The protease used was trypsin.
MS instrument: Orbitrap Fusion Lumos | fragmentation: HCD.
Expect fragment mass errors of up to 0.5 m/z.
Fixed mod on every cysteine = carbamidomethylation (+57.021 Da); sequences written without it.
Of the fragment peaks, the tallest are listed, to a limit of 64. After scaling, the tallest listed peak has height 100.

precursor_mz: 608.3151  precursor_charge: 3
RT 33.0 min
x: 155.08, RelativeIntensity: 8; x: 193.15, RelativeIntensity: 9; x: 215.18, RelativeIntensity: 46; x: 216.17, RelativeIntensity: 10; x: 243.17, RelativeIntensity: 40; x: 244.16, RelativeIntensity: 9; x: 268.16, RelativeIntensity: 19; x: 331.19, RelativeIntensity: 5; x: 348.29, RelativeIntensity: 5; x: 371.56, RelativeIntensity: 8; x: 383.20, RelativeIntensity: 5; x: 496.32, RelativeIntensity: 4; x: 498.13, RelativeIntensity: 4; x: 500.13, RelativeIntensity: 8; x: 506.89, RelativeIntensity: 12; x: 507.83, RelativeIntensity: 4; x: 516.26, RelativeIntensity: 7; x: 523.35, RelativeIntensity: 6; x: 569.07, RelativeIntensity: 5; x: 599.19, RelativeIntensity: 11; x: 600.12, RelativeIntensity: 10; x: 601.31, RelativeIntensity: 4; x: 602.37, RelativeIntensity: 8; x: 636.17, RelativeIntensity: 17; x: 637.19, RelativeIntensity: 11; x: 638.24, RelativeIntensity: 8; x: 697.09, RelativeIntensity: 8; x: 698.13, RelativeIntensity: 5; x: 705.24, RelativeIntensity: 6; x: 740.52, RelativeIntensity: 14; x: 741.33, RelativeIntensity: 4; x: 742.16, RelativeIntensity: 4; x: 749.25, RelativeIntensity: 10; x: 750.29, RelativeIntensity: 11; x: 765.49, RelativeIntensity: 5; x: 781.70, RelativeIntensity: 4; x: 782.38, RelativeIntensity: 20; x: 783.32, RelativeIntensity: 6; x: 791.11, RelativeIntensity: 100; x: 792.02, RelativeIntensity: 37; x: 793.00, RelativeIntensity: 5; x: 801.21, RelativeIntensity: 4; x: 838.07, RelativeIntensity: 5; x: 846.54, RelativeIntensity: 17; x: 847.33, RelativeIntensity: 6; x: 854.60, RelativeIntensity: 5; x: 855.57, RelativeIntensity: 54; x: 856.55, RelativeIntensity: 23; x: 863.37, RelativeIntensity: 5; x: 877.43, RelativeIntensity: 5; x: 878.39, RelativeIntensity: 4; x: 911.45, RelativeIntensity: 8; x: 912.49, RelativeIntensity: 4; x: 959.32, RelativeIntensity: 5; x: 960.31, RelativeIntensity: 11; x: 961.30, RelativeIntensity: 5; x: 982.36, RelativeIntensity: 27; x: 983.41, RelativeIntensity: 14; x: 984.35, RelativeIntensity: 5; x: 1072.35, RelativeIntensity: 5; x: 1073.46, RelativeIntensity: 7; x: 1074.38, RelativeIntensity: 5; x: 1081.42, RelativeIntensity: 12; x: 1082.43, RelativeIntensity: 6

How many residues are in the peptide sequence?
Residue count: 17.

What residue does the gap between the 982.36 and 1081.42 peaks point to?
It works out to 99.06, which fits valine (V) (residue mass 99.07).

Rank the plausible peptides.
IETSSSHVAEGQTLDLK[+8.0142]
Reliability: 0.99

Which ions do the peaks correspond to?
791.11 = y15 2+ | 855.57 = y16 2+ | 215.18 = a2 | 243.17 = b2 | 982.36 = y9 | 782.38 = y7 | 268.16 = y2 | 846.54 = y16-H2O 2+ | 740.52 = y14 2+ | 983.41 = y9 13C | 1081.42 = y10 | 911.45 = y8 | 155.08 = y1 | 500.13 = b5-H2O | 697.09 = y13 2+ | 1082.43 = y10 13C | 783.32 = y7 13C | 383.20 = y3 | 496.32 = y4

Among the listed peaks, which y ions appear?
y1, y2, y3, y4, y7, y8, y9, y10, y13, y14, y15 and y16.

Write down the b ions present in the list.
b2.